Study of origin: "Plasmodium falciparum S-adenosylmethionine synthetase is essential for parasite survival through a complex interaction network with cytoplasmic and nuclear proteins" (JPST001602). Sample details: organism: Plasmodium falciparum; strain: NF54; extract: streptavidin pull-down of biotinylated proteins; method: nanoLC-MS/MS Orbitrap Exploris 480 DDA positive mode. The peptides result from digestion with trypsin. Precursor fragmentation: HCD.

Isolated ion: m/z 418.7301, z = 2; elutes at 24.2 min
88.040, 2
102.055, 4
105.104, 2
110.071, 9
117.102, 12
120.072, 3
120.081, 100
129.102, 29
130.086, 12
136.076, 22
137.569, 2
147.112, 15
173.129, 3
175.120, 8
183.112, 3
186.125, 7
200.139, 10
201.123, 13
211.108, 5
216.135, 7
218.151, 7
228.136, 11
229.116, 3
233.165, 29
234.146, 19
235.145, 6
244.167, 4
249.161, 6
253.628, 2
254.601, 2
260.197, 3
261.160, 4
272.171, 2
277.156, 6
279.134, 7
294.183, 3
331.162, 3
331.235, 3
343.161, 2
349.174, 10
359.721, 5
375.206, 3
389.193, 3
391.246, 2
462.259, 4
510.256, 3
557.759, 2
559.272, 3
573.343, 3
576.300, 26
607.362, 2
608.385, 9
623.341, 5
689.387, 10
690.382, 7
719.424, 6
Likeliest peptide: FLNIDSK, probability 99%
Modifications: none | Bond coverage: 6 of 6 | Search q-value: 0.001 | Observed mass: 835.446 Da
Annotated peaks:
88.040,imm(D)
120.081,imm(F)
129.102,y1-18
130.086,y1-17
147.112,y1
200.139,int. LN-28
216.135,y2-18
228.136,int. LN
233.165,a2
234.146,y2
261.160,b2
331.162,y3-18
343.161,int. NID
349.174,y3
375.206,b3
462.259,y4
559.272,y5-17
576.300,y5
689.387,y6